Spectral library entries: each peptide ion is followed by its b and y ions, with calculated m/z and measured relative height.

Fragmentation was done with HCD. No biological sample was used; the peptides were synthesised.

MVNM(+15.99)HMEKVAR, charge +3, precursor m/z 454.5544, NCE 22
{"mz": 175.1190, "int": 1} = y1+
{"mz": 231.1162, "int": 13} = b2+
{"mz": 345.2245, "int": 2} = y3+
{"mz": 367.2049, "int": 3} = y6++
{"mz": 435.7343, "int": 4} = y7++
{"mz": 473.3195, "int": 2} = y4+
{"mz": 509.2520, "int": 5} = y8++
{"mz": 558.7536, "int": 2} = b9++
{"mz": 566.2735, "int": 100} = y9++
{"mz": 602.3621, "int": 2} = y5+
{"mz": 615.8077, "int": 44} = y10++
{"mz": 870.4614, "int": 1} = y7+

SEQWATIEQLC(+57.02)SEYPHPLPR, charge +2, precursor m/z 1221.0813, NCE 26
{"mz": 272.1717, "int": 50} = y2+
{"mz": 482.3085, "int": 75} = y4+
{"mz": 602.2569, "int": 25} = b5+
{"mz": 716.4202, "int": 100} = y6+
{"mz": 879.4835, "int": 50} = y7+
{"mz": 1095.5582, "int": 25} = y9+
{"mz": 1255.5889, "int": 50} = y10+

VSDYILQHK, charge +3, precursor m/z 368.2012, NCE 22
{"mz": 147.1128, "int": 3} = y1+
{"mz": 187.1077, "int": 5} = b2+
{"mz": 263.1608, "int": 2} = y4++
{"mz": 284.1717, "int": 8} = y2+
{"mz": 302.1347, "int": 3} = b3+
{"mz": 319.7029, "int": 2} = y5++
{"mz": 401.2345, "int": 26} = y6++
{"mz": 412.2303, "int": 6} = y3+
{"mz": 458.7480, "int": 19} = y7++
{"mz": 465.1980, "int": 2} = b4+
{"mz": 502.2640, "int": 100} = y8++
{"mz": 525.3143, "int": 24} = y4+
{"mz": 638.3984, "int": 11} = y5+
{"mz": 801.4617, "int": 5} = y6+

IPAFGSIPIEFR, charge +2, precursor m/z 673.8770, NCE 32
{"mz": 175.1190, "int": 6} = y1+
{"mz": 211.1441, "int": 27} = b2+
{"mz": 282.1812, "int": 20} = b3+
{"mz": 322.1874, "int": 25} = y2+
{"mz": 429.2496, "int": 5} = b4+
{"mz": 451.2299, "int": 3} = y3+
{"mz": 486.2711, "int": 2} = b5+
{"mz": 533.2900, "int": 1} = y9++
{"mz": 564.3140, "int": 2} = y4+
{"mz": 573.3031, "int": 9} = b6+
{"mz": 617.3350, "int": 47} = y11++
{"mz": 661.3668, "int": 100} = y5+
{"mz": 686.3872, "int": 2} = b7+
{"mz": 774.4509, "int": 13} = y6+
{"mz": 861.4828, "int": 19} = y7+
{"mz": 918.5043, "int": 69} = y8+
{"mz": 1065.5728, "int": 64} = y9+
{"mz": 1136.6099, "int": 52} = y10+
{"mz": 1233.6626, "int": 11} = y11+

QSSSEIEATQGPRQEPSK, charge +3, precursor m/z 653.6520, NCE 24
{"mz": 216.0979, "int": 11} = b2+
{"mz": 331.1976, "int": 4} = y3+
{"mz": 449.7407, "int": 6} = y8++
{"mz": 513.7700, "int": 4} = y9++
{"mz": 564.2938, "int": 15} = y10++
{"mz": 599.8124, "int": 31} = y11++
{"mz": 664.3337, "int": 100} = y12++
{"mz": 720.8757, "int": 80} = y13++
{"mz": 785.3970, "int": 24} = y14++
{"mz": 828.9130, "int": 17} = y15++
{"mz": 872.4290, "int": 35} = y16++
{"mz": 915.9451, "int": 11} = y17++

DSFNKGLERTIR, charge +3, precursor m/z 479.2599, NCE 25
{"mz": 422.7536, "int": 50} = y7++
{"mz": 486.8011, "int": 50} = y8++
{"mz": 543.8226, "int": 100} = y9++
{"mz": 617.3568, "int": 75} = y10++

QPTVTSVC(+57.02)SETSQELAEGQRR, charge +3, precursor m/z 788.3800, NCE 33
{"mz": 175.1190, "int": 7} = y1+
{"mz": 226.1186, "int": 1} = b2+
{"mz": 258.6537, "int": 5} = y4++
{"mz": 415.2356, "int": 4} = y7++
{"mz": 516.3001, "int": 6} = y4+
{"mz": 587.3022, "int": 2} = y10++
{"mz": 637.8260, "int": 10} = y11++
{"mz": 702.3473, "int": 5} = y12++
{"mz": 716.3798, "int": 1} = y6+
{"mz": 745.8633, "int": 13} = y13++
{"mz": 825.8787, "int": 50} = y14++
{"mz": 829.4639, "int": 3} = y7+
{"mz": 875.4128, "int": 26} = y15++
{"mz": 918.9289, "int": 61} = y16++
{"mz": 960.4455, "int": 6} = b9+
{"mz": 969.4527, "int": 100} = y17++
{"mz": 1018.9869, "int": 10} = y18++
{"mz": 1069.5107, "int": 37} = y19++

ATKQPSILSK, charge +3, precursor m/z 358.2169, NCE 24
{"mz": 147.1128, "int": 25} = y1+
{"mz": 173.0921, "int": 22} = b2+
{"mz": 174.1181, "int": 6} = y3++
{"mz": 215.1264, "int": 3} = b4++
{"mz": 230.6601, "int": 5} = y4++
{"mz": 234.1448, "int": 72} = y2+
{"mz": 263.6528, "int": 4} = b5++
{"mz": 301.1870, "int": 12} = b3+
{"mz": 307.1689, "int": 19} = b6++
{"mz": 322.7025, "int": 38} = y6++
{"mz": 347.2289, "int": 100} = y3+
{"mz": 429.2456, "int": 46} = b4+
{"mz": 450.7793, "int": 81} = y8++
{"mz": 460.3130, "int": 73} = y4+
{"mz": 501.3031, "int": 69} = y9++
{"mz": 526.2984, "int": 2} = b5+
{"mz": 547.3450, "int": 27} = y5+
{"mz": 613.3304, "int": 18} = b6+
{"mz": 644.3978, "int": 76} = y6+
{"mz": 726.4145, "int": 6} = b7+
{"mz": 772.4564, "int": 20} = y7+

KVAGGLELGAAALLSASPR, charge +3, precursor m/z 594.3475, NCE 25
{"mz": 175.1190, "int": 2} = y1+
{"mz": 272.1717, "int": 10} = y2+
{"mz": 299.2078, "int": 1} = b3+
{"mz": 315.6821, "int": 5} = y6++
{"mz": 359.2037, "int": 24} = y3+
{"mz": 372.2242, "int": 3} = y7++
{"mz": 413.2507, "int": 3} = b5+
{"mz": 430.2408, "int": 35} = y4+
{"mz": 448.7636, "int": 8} = b10++
{"mz": 484.2822, "int": 24} = b11++
{"mz": 517.2729, "int": 100} = y5+
{"mz": 519.8007, "int": 39} = b12++
{"mz": 526.3348, "int": 2} = b6+
{"mz": 576.3428, "int": 26} = b13++
{"mz": 630.3569, "int": 71} = y6+
{"mz": 632.8848, "int": 9} = b14++
{"mz": 655.3774, "int": 6} = b7+
{"mz": 676.4008, "int": 6} = b15++
{"mz": 743.4410, "int": 23} = y7+
{"mz": 755.4354, "int": 1} = b17++
{"mz": 768.4614, "int": 3} = b8+
{"mz": 814.4781, "int": 14} = y8+
{"mz": 825.4828, "int": 5} = b9+
{"mz": 885.5153, "int": 5} = y9+
{"mz": 896.5200, "int": 12} = b10+
{"mz": 956.5524, "int": 1} = y10+
{"mz": 967.5571, "int": 13} = b11+
{"mz": 1013.5738, "int": 3} = y11+
{"mz": 1038.5942, "int": 38} = b12+
{"mz": 1151.6783, "int": 18} = b13+

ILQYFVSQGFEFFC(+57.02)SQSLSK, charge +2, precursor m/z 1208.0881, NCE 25
{"mz": 234.1448, "int": 13} = y2+
{"mz": 347.2289, "int": 7} = y3+
{"mz": 355.2340, "int": 43} = b3+
{"mz": 434.2609, "int": 13} = y4+
{"mz": 518.2973, "int": 13} = b4+
{"mz": 649.3515, "int": 30} = y6+
{"mz": 665.3657, "int": 43} = b5+
{"mz": 764.4341, "int": 48} = b6+
{"mz": 809.3822, "int": 39} = y7+
{"mz": 956.4506, "int": 28} = y8+
{"mz": 979.5247, "int": 13} = b8+
{"mz": 1036.5463, "int": 9} = b9+
{"mz": 1095.0040, "int": 9} = y18++
{"mz": 1103.5190, "int": 30} = y9+
{"mz": 1183.6146, "int": 7} = b10+
{"mz": 1232.5616, "int": 33} = y10+
{"mz": 1379.6300, "int": 9} = y11+
{"mz": 1436.6515, "int": 98} = y12+
{"mz": 1564.7101, "int": 30} = y13+
{"mz": 1651.7421, "int": 100} = y14+
{"mz": 1750.8105, "int": 30} = y15+
{"mz": 1897.8789, "int": 9} = y16+

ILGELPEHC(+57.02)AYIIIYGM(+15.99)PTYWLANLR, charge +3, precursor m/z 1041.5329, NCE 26
{"mz": 227.1754, "int": 7} = b2+
{"mz": 288.2030, "int": 4} = y2+
{"mz": 402.2459, "int": 7} = y3+
{"mz": 413.2395, "int": 4} = b4+
{"mz": 473.2831, "int": 15} = y4+
{"mz": 567.3087, "int": 21} = y9++
{"mz": 586.3671, "int": 4} = y5+
{"mz": 640.8264, "int": 8} = y10++
{"mz": 642.3081, "int": 43} = b11++
{"mz": 698.8501, "int": 68} = b12++
{"mz": 750.8688, "int": 7} = y12++
{"mz": 755.3922, "int": 43} = b13++
{"mz": 772.4464, "int": 23} = y6+
{"mz": 811.9342, "int": 5} = b14++
{"mz": 921.9766, "int": 12} = b16++
{"mz": 935.5098, "int": 7} = y7+
{"mz": 1036.5575, "int": 7} = y8+
{"mz": 1037.5452, "int": 4} = y17++
{"mz": 1120.5455, "int": 4} = b10+
{"mz": 1133.6102, "int": 100} = y9+
{"mz": 1280.6456, "int": 12} = y10+
{"mz": 1283.6089, "int": 28} = b11+
{"mz": 1337.6671, "int": 49} = y11+
{"mz": 1396.6930, "int": 31} = b12+
{"mz": 1500.7303, "int": 29} = y12+
{"mz": 1509.7770, "int": 23} = b13+
{"mz": 1613.8145, "int": 8} = y13+
{"mz": 1622.8611, "int": 5} = b14+

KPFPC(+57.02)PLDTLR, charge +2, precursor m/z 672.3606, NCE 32
{"mz": 175.1190, "int": 16} = y1+
{"mz": 226.1550, "int": 18} = b2+
{"mz": 373.2234, "int": 30} = b3+
{"mz": 389.2507, "int": 27} = y3+
{"mz": 437.7262, "int": 5} = y7++
{"mz": 486.2526, "int": 36} = y8++
{"mz": 559.7868, "int": 16} = y9++
{"mz": 608.3132, "int": 9} = y10++
{"mz": 630.3068, "int": 2} = b5+
{"mz": 714.4145, "int": 34} = y6+
{"mz": 874.4451, "int": 11} = y7+
{"mz": 955.4706, "int": 9} = b8+
{"mz": 971.4979, "int": 100} = y8+
{"mz": 1118.5663, "int": 32} = y9+
{"mz": 1215.6190, "int": 25} = y10+

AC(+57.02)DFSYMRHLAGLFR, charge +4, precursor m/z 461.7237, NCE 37
{"mz": 175.1190, "int": 30} = y1+
{"mz": 232.0750, "int": 9} = b2+
{"mz": 322.1874, "int": 12} = y2+
{"mz": 347.1020, "int": 5} = b3+
{"mz": 407.2401, "int": 8} = y7++
{"mz": 435.2714, "int": 3} = y3+
{"mz": 450.9082, "int": 1} = y11+++
{"mz": 485.2907, "int": 8} = y8++
{"mz": 492.2929, "int": 49} = y4+
{"mz": 550.8109, "int": 22} = y9++
{"mz": 563.3300, "int": 70} = y5+
{"mz": 632.3426, "int": 35} = y10++
{"mz": 675.8586, "int": 100} = y11++
{"mz": 749.3928, "int": 38} = y12++
{"mz": 806.9063, "int": 14} = y13++
{"mz": 813.4730, "int": 25} = y7+
{"mz": 1031.4073, "int": 1} = b8+